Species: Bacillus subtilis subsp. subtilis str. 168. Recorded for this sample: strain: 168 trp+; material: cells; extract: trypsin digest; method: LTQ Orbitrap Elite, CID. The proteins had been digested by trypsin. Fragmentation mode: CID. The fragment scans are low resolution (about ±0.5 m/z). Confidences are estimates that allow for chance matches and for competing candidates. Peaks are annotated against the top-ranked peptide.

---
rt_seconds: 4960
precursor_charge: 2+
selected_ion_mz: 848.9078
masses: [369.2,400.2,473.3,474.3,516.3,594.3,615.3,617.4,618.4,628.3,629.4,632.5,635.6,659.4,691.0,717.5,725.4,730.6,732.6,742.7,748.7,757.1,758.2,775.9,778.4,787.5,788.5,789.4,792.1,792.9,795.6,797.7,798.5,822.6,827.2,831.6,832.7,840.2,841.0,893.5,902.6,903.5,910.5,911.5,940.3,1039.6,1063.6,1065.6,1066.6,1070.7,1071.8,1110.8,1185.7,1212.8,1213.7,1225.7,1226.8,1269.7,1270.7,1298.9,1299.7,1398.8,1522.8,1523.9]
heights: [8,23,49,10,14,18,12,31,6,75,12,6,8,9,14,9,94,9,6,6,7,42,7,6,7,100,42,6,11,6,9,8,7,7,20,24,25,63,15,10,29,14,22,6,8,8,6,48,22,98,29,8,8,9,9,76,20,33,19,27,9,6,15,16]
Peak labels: [(369.2, "y2"), (516.3, "y3"), (617.4, "y4"), (730.6, "y5"), (787.5, "y6"), (902.6, "y7"), (1065.6, "y8"), (1212.8, "y9"), (1269.7, "y10"), (635.6, "y10^2"), (1398.8, "y11"), (757.1, "y12^2"), (632.5, "b6"), (910.5, "b8"), (1522.8, "b13"), (691.0, "y11-H2O^2"), (615.3, "b6-NH3"), (778.4, "b7-NH3"), (1063.6, "b10-NH3"), (400.2, "a4"), (840.2, "p-H2O^2"), (618.4, "y4 M+1"), (788.5, "y6 M+1"), (903.5, "y7 M+1"), (911.5, "b8 M+1"), (1066.6, "y8 M+1"), (1213.7, "y9 M+1"), (1270.7, "y10 M+1"), (1523.9, "b13 M+1")]
Assignment: LANEGFYDGLTFH[Carbamidomethyl]R (prob. 0.90)
Modifications: carbamidomethylation on H13; Calculated monoisotopic mass: 1695.8005 Da; Precursor error: +0.3 ppm; Bond coverage: 12 of 13; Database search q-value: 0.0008; Taxon: Bacillus subtilis